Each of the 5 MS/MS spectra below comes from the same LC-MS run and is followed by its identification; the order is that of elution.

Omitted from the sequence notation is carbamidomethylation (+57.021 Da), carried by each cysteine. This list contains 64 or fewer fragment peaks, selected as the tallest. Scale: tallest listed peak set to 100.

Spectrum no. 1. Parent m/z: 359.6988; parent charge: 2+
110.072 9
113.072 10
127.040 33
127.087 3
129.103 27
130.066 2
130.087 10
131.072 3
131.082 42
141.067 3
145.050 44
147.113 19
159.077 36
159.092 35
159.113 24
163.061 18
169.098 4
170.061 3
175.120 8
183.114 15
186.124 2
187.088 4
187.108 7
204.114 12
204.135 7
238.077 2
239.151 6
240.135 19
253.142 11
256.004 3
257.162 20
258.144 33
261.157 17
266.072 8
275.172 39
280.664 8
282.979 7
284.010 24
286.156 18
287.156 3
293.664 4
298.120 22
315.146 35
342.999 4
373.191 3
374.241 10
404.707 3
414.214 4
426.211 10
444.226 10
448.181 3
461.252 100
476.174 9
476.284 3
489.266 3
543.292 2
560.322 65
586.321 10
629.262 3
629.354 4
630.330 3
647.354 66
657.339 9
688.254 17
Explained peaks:
y1 +K 147.113
y2 +Q 275.172
y3 +W 461.252
y4 +V 560.322
y4 2+ 280.664
y5 +S 647.354
b2 +AS 159.077
b3 +V 258.144
b4 +W 444.226
y1-H2O 129.103
y1-NH3 130.087
y2-H2O 257.162
y4-NH3 543.292
y5-NH3 630.330
b2-H2O 141.067
b3-H2O 240.135
b4-H2O 426.211
a2 131.082
internal SV-CO 159.113
internal SV-H2O 169.098
internal SV 187.108
internal VW 286.156
internal WQ 315.146
internal SVW 373.191
internal VWQ 414.214
W immonium 159.092
Interpretation: ASVWQK
Assignment confidence: almost certain

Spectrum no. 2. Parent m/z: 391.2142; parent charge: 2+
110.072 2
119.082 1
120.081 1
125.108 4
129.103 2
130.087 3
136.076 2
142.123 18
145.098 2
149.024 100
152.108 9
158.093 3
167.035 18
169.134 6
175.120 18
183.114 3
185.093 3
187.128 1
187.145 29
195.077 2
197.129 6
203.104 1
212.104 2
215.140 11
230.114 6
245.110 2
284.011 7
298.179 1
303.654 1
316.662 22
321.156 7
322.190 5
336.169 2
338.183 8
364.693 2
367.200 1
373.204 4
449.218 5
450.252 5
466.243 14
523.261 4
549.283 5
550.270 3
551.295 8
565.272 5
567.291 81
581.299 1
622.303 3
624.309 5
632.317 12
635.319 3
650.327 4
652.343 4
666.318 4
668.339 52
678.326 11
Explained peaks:
y1 +R 175.120
y2 +Y 338.183
y3 +Q 466.243
y4 +T 567.291
y5 +T 668.339
b2 +LT 215.140
y1-NH3 158.093
y2-NH3 321.156
y3-NH3 449.218
y4-H2O 549.283
y4-NH3 550.270
y5-H2O 650.327
b2-H2O 197.129
b3-H2O 298.179
a2 187.145
internal TT-H2O 185.093
internal TT 203.104
internal TQ-H2O 212.104
internal TQ 230.114
Y immonium 136.076
Interpretation: LTTQYR
Assignment confidence: almost certain

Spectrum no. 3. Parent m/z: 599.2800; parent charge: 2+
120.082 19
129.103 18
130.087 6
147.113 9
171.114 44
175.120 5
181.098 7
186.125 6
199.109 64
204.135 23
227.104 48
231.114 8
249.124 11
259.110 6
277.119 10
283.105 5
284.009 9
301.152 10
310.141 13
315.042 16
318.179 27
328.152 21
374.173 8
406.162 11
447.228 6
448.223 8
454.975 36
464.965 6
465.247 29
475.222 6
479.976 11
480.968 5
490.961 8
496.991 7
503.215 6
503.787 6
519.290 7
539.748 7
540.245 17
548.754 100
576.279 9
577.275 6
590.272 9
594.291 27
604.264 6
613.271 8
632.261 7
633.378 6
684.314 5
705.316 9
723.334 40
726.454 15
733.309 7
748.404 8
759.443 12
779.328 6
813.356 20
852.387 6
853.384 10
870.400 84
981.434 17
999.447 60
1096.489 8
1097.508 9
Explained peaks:
y1 +K 147.113
y2 +G 204.135
y3 +N 318.179
y4 +F 465.247
y5 +E 594.291
y6 +E 723.334
y7 +F 870.400
y8 +E 999.447
y9 2+ +P 548.754
b2 +TP 199.109
b3 +E 328.152
b4 +F 475.222
b5 +E 604.264
b6 +E 733.309
y1-H2O 129.103
y1-NH3 130.087
y2-H2O 186.125
y3-NH3 301.152
y4-NH3 448.223
y5-H2O 576.279
y6-H2O 705.316
y7-H2O 852.387
y7-NH3 853.384
y8-H2O 981.434
y9-H2O 2+ 539.748
y9-NH3 2+ 540.245
b2-H2O 181.098
b3-H2O 310.141
a2 171.114
a4 447.228
prec-H2O 2+ 590.272
internal PE 227.104
internal EF-CO 249.124
internal EF-H2O 259.110
internal EF 277.119
internal PEF 374.173
internal EFE 406.162
internal PEFE 503.215
internal PEFEE 632.261
internal PEFEEF 779.328
F immonium 120.082
Interpretation: TPEFEEFNGK
Assignment confidence: highly likely

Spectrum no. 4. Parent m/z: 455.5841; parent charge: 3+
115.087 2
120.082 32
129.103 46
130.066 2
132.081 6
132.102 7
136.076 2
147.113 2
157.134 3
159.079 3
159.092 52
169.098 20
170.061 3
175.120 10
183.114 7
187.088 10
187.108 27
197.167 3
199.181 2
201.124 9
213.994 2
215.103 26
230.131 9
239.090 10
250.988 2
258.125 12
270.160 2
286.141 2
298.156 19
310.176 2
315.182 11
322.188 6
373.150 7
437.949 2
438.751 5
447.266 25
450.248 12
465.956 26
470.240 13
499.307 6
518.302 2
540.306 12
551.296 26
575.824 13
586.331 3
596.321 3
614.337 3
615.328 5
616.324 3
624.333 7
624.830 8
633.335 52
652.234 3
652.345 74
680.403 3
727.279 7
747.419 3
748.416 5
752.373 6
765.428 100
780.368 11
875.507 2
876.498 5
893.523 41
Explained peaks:
y1 +R 175.120
y2 +F 322.188
y3 +Q 450.248
y4 +T 551.296
y5 +T 652.345
y6 +L 765.428
y7 +K 893.523
y7 2+ 447.266
y8 2+ +W 540.306
y9 2+ +A 575.824
y10 2+ +D 633.335
b2 +VD 215.103
b3 +A 286.141
y6-H2O 747.419
y7-H2O 875.507
y7-NH3 876.498
y7-NH3 2+ 438.751
y10-H2O 2+ 624.333
y10-NH3 2+ 624.830
a2 187.108
internal AW-CO 230.131
internal AW 258.125
internal WK 315.182
internal DAW 373.150
internal AWKL 499.307
F immonium 120.082
W immonium 159.092
Interpretation: VDAWKLTTQFR
Assignment confidence: almost certain

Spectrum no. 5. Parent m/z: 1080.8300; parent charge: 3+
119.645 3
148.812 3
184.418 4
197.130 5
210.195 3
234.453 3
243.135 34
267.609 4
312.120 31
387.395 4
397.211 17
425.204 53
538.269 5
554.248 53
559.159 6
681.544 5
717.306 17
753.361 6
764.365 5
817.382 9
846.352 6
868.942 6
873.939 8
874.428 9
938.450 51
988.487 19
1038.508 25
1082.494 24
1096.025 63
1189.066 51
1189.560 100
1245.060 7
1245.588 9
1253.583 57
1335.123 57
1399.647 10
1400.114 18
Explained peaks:
y4 538.269
y6 +PE 764.365
y12 2+ 753.361
y13 2+ +Q 817.382
y14 2+ +L 873.939
y15 2+ +E 938.450
y17 2+ +TV 1038.508
y18 2+ +D 1096.025
y19 2+ +W 1189.066
y20 2+ +E 1253.583
y21 2+ +Y 1335.123
y22 2+ +E 1399.647
y20-NH3 2+ 1245.060
b3-H2O 312.120
b4-H2O 425.204
b5-H2O 554.248
b6-H2O 717.306
b7-H2O 846.352
internal EL 243.135
y19 2+ M+1 1189.560
Interpretation: Q[+0.9840]AELEYEWDTVELQQEEQARPEYEAR
Assignment confidence: highly likely

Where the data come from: The sample originates from Homo sapiens. The digesting enzyme was trypsin. These are HCD spectra.